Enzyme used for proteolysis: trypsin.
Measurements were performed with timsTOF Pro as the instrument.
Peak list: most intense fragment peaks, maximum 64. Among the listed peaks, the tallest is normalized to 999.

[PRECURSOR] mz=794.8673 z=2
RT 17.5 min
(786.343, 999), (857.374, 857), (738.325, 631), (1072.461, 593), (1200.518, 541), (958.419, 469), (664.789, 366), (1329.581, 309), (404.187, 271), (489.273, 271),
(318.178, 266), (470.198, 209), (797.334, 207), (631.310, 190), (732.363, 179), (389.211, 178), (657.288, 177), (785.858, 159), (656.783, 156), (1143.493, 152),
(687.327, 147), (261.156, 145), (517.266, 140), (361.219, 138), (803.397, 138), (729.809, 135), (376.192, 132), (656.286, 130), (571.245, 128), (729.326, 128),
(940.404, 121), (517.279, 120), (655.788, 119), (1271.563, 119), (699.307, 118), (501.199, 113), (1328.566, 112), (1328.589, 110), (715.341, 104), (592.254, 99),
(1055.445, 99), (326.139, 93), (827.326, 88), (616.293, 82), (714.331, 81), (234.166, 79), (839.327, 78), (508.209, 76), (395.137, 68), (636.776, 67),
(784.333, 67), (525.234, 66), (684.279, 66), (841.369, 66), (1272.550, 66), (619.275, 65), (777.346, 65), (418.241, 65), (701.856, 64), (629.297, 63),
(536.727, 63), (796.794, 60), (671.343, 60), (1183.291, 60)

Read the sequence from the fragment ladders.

For precursor m/z 794.8673 and charge 2+: neutral mass 1587.720 Da.

y ladder (C-terminus first), start = water + proton (19.018):
y? 470.198: +451.180 = an open gap
y? 571.245: +101.047 = T
y? 699.307: +128.062 = Q
y? 786.343: +87.036 = S
y? 857.374: +71.031 = A
y? 958.419: +101.045 = T
y? 1072.461: +114.042 = N
y? 1143.493: +71.032 = A
y? 1200.518: +57.025 = G
y? 1271.563: +71.045 = A
y? 1328.589: +57.026 = G
Taking the last y ion from MH+ leaves 260.14 = a gap that fits F + L/I, or L/I + M(+15.99) (order open)

Series: b; read from: N-terminus; start: a proton (1.007):
b2 261.156: +260.149 = a gap that fits F + L/I (order open)
b3 318.178: +57.022 = G
b4 389.211: +71.033 = A
b? 517.279: +128.068 = a gap that fits Q, or A + G (order open)
b? 631.310: +114.031 = N
b? 732.363: +101.053 = T
b? 803.397: +71.034 = A

Together the steps give <260.149>GAGANTASQT<451.180>, with each open stretch written as its mass.

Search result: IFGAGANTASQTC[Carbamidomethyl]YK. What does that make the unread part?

IF accounts for the 260.149 gap (calc. 260.152).
C[Carbamidomethyl]YK accounts for the 451.180 gap (calc. 451.189).
Total: 1587.735 Da calculated, 1587.720 Da from the precursor.

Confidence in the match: 99%
Peak labels: 786.34 [y6], 857.37 [y7], 738.33 [y14^2+], 1072.46 [y9], 1200.52 [y11], 958.42 [y8], 664.79 [y13^2+], 489.27 [a6], 318.18 [b3], 470.20 [y3], 631.31 [b7], 732.36 [b8], 389.21 [b4], 657.29 [y13-NH3^2+ M+2], 785.86 [prec-H2O^2+], 656.78 [y13-NH3^2+ M+1], 1143.49 [y10], 261.16 [b2], 361.22 [a4], 803.40 [b9], 729.81 [y14-NH3^2+], 656.29 [y13-NH3^2+], 571.25 [y4], 729.33 [y14-H2O^2+], 940.40 [y8-H2O], 517.28 [b6], 655.79 [y13-H2O^2+], 1271.56 [y12], 699.31 [y5], 1328.59 [y13], 715.34 [b8-NH3], 592.25 [y11-NH3^2+], 1055.45 [y9-NH3], 536.73 [y9^2+]